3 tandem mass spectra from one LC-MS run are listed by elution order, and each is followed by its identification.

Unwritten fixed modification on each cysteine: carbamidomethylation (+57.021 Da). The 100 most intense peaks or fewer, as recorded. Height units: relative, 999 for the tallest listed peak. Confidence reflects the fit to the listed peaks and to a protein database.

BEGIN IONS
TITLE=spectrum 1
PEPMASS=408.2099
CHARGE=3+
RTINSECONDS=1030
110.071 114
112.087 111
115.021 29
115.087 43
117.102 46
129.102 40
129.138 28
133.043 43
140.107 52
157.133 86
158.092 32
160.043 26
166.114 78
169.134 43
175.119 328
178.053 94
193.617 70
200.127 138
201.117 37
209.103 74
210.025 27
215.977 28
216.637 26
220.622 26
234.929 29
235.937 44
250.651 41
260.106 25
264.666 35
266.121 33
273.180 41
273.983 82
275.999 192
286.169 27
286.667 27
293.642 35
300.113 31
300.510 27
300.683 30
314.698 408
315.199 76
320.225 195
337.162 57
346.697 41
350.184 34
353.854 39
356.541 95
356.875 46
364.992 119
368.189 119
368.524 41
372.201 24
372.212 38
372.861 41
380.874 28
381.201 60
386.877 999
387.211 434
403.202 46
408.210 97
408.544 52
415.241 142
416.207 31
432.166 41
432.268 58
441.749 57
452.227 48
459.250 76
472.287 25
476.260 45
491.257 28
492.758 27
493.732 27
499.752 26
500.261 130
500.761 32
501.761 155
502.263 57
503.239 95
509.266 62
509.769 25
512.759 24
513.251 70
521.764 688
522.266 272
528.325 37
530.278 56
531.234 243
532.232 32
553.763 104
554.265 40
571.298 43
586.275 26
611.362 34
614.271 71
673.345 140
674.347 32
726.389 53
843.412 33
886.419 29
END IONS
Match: VCRDM(ox)ITRR
Assignment confidence: 0.99
Theoretical neutral mass: 1221.6070 Da
Identified fragments:
imm. R-NH3 112.087
imm. C(cam) 133.043
y1-NH3 158.092
y2²⁺ 166.114
y1 175.119
y3²⁺ 216.637
b2 260.106
y4-NH3²⁺ 264.666
b4²⁺ 266.121
y4²⁺ 273.180
y5-CH4SO²⁺ 314.698
y5-CH4SO²⁺ iso1 315.199
y5²⁺ 346.697
prec-CH4SO³⁺ 386.877
prec-CH4SO³⁺ iso1 387.211
prec³⁺ 408.210
prec³⁺ iso1 408.544
y3-NH3 415.241
b3 416.207
y3 432.268
a4 503.239
y4-NH3 528.325
b4 531.234
y8-NH3²⁺ 553.763
y8-NH3²⁺ iso1 554.265
b5-CH4SO 614.271

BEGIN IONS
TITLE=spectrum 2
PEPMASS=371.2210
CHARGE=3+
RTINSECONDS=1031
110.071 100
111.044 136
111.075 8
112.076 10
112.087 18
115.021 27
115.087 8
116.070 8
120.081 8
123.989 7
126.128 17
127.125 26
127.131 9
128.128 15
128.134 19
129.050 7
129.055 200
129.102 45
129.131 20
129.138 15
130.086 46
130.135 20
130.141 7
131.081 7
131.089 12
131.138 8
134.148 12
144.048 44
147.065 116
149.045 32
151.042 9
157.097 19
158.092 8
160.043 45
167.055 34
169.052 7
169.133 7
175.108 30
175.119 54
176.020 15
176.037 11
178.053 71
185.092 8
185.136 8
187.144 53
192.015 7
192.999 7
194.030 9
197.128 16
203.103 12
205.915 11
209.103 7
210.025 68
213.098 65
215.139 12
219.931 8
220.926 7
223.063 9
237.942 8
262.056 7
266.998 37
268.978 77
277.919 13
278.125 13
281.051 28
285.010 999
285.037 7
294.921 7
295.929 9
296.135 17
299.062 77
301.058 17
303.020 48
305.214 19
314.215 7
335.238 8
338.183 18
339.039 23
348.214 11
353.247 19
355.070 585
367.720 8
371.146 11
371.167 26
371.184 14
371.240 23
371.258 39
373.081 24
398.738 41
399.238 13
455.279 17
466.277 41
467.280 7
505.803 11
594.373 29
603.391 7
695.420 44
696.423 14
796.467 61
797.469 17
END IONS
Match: TTITTKKYR
Assignment confidence: 0.90
Theoretical neutral mass: 1110.6397 Da
Organism: Mus musculus
Identified fragments:
imm. R-NH3 112.087
y1-NH3 158.092
a2 175.108
y1 175.119
b2-H2O 185.092
b2 203.103
y2 338.183
y5²⁺ 348.214
y6²⁺ 398.738
y6²⁺ iso1 399.238
y7²⁺ 455.279
y3 466.277
y3 iso1 467.280
y8²⁺ 505.803
y4 594.373
y5 695.420
y5 iso1 696.423
y6 796.467
y6 iso1 797.469

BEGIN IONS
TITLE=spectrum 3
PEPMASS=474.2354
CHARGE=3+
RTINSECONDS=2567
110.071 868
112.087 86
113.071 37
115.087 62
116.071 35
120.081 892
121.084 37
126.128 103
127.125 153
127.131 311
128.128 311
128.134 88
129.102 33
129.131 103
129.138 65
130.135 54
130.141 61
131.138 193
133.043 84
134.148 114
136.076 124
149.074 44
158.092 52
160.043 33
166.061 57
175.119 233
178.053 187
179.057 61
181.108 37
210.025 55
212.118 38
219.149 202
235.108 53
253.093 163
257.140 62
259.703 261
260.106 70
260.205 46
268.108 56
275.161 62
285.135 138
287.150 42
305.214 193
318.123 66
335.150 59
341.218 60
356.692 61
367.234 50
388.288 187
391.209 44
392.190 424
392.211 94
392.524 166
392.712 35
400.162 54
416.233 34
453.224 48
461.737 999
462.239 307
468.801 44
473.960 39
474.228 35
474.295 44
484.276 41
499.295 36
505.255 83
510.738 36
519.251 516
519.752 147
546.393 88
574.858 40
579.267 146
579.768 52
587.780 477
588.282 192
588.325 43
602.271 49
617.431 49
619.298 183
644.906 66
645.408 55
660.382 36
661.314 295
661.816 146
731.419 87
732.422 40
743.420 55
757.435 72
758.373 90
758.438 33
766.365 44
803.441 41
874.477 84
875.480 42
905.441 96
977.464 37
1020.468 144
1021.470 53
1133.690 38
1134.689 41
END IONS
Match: VFHDFRNGLCR
Assignment confidence: 0.99
Theoretical neutral mass: 1419.6830 Da
Organism: Mus musculus
Identified fragments:
imm. H 110.071
imm. R-NH3 112.087
imm. F 120.081
imm. F iso1 121.084
imm. C(cam) 133.043
y1-NH3 158.092
y1 175.119
a2 219.149
internal-HD 253.093
internal-FH-CO 257.140
internal-FH 285.135
y2-NH3 318.123
y2 335.150
y9³⁺ 392.190
y9³⁺ iso1 392.524
internal-FHD 400.162
y7-NH3²⁺ 453.224
y7²⁺ 461.737
y7²⁺ iso1 462.239
y4 505.255
y8-NH3²⁺ 510.738
y8²⁺ 519.251
y8²⁺ iso1 519.752
y9-NH3²⁺ 579.267
y9-NH3²⁺ iso1 579.768
y9²⁺ 587.780
y9²⁺ iso1 588.282
y5-NH3 602.271
y5 619.298
y10²⁺ 661.314
y10²⁺ iso1 661.816
y6-NH3 758.373
y7-NH3 905.441
y8-NH3 1020.468
y8-NH3 iso1 1021.470

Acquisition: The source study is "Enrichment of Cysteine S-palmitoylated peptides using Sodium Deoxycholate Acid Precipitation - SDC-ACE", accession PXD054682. Species listed for the study: Acyrthosiphon pisum and Mus musculus. Sample conditions: material: tissue membrane protein fraction (pooled TMT mix of six tissues); tmt channels: kidney, heart, brain, liver, brown adipose tissue, white adipose tissue (2 replicates each), tissue mixture; extract: SDC-ACE enriched de-palmitoylated peptides; method: TMTpro labelling, high pH RP fractionation, Orbitrap Exploris 480, HCD; fraction: high pH fraction 02. The proteins had been digested by trypsin. Ion dissociation was performed by HCD.